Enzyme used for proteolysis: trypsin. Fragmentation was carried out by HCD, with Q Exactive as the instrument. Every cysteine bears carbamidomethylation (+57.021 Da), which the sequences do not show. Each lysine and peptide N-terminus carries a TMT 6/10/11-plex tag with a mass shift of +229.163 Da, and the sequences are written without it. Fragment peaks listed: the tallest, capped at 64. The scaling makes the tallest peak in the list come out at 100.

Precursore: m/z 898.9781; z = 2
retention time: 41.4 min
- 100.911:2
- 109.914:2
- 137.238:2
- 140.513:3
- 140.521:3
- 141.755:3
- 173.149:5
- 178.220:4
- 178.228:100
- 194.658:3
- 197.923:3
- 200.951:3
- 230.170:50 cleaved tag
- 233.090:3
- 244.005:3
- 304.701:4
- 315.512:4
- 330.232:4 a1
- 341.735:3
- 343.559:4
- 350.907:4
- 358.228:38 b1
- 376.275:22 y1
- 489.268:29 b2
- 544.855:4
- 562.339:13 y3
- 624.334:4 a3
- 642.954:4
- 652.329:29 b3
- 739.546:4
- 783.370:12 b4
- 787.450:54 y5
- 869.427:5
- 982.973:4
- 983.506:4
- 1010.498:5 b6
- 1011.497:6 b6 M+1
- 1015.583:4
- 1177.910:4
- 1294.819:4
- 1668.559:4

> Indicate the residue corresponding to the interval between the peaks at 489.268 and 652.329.
That is a gap of 163.061, so it matches tyrosine (Y) (residue mass 163.063).

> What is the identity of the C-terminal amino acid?
K (lysine).

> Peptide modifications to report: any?
No, there is none to report.

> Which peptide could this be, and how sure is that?
QMYMNLPQGEK
Reliability: 0.99

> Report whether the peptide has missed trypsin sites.
No.